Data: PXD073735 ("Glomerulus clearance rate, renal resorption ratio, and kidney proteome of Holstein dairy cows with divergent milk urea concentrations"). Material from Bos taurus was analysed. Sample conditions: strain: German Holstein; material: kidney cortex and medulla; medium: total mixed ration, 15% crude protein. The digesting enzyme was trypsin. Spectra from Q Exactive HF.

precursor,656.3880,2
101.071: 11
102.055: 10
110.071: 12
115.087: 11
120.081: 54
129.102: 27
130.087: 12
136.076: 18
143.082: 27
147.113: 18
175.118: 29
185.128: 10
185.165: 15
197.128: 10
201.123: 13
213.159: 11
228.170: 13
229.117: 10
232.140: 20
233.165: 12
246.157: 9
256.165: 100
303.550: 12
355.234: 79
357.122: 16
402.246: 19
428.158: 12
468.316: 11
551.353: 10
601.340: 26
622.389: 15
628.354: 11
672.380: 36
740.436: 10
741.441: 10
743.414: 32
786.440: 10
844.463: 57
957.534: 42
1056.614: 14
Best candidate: [+43.0058]-VIVLTAAAQGIGR
ID confidence: 0.90
Could also be: none
Theoretical neutral mass: 1310.7670 Da | Error: -4.3 ppm | Explained intensity: 61% | Backbone bonds with an ion: 10 of 12 | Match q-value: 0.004 | Order not shown by the fragments: A8-Q9, G10-I11
Interpreted peaks:
m/z 256.165: b2
m/z 355.234: b3
m/z 844.463: y9
m/z 672.380: y7
m/z 743.414: y8
m/z 175.118: y1
m/z 143.082: b1
m/z 601.340: y6
m/z 232.140: y2
m/z 402.246: y4
m/z 622.389: b6-H2O
m/z 185.165: int(IV-CO)
m/z 1056.614: y11
m/z 228.170: a2
m/z 213.159: int(IV)
m/z 468.316: b4
m/z 101.071: imm. Q
m/z 115.087: a1
m/z 551.353: b5-H2O